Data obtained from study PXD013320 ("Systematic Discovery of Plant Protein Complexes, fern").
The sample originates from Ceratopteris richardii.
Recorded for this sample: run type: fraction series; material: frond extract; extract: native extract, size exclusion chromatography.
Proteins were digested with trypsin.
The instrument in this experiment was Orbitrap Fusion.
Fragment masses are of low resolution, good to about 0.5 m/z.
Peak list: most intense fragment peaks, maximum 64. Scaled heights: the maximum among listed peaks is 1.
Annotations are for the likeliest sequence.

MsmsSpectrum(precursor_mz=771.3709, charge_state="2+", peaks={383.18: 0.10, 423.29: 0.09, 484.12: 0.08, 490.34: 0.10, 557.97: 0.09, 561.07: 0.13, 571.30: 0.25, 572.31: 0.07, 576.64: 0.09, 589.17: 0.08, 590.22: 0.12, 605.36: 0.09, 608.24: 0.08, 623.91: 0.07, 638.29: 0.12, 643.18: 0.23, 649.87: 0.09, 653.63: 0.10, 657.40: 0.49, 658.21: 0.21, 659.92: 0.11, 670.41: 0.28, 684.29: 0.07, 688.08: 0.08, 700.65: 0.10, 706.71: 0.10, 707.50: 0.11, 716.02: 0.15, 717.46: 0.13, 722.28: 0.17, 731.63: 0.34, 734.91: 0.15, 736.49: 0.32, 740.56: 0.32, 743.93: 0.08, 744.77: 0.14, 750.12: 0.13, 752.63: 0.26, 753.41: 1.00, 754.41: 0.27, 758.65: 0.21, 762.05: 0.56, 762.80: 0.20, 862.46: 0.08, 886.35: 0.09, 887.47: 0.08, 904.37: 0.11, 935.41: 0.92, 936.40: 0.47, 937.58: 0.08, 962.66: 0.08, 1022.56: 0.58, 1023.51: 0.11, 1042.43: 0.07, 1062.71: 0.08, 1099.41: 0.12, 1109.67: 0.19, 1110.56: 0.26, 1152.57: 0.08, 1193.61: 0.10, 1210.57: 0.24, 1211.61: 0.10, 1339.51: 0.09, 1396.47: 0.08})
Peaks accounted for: 935.41 [y9], 1022.56 [y10], 762.05 [parent-H2O(2+)], 936.40 [y9 M+1], 670.41 [y13(2+)], 1210.57 [y12], 1109.67 [y11], 638.29 [y6], 1023.51 [y10 M+1], 904.37 [b9], 1211.61 [y12 M+1], 1193.61 [y12-NH3], 886.35 [b9-H2O], 423.29 [y3], 1339.51 [y13], 589.17 [b6-H2O], 1062.71 [b11]
Assignment: TTETSSPAEGTGLYK
Est. probability: 0.99
Close rivals: none
Mods: none
Calculated monoisotopic mass: 1540.7257 Da
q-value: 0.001
Residues the ladder does not order: P7-E9, G10-T11, L13-K15